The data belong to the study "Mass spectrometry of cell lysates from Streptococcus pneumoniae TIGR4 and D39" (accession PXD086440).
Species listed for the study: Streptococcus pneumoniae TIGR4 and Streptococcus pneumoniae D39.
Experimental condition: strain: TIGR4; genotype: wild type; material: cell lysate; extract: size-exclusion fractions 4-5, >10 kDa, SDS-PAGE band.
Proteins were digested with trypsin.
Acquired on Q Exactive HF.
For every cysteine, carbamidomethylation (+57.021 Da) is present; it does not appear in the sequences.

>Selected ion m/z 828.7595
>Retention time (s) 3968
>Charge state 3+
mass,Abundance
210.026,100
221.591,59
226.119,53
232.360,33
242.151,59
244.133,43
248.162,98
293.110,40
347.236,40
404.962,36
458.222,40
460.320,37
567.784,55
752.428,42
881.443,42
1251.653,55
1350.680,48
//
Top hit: VDKDTPVNHQVGDVVEYEIVTK
Probability correct: 90%
Elemental formula: C109H174N28O38 | Calculated mass: 2483.2544 Da | Mass error: +0.9 ppm | Matched intensity: 42% | Bond coverage: 7 of 21 | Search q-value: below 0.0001 | Protein: Cell wall surface anchor family protein (SP_0463, A0A0H2UNM7) | Measured neutral mass: 2483.257 Da
Explained peaks: 248.16 (y2); 567.78 (b10^2); 1251.65 (y11); 752.43 (y6); 458.22 (b4); 347.24 (y3); 460.32 (y4)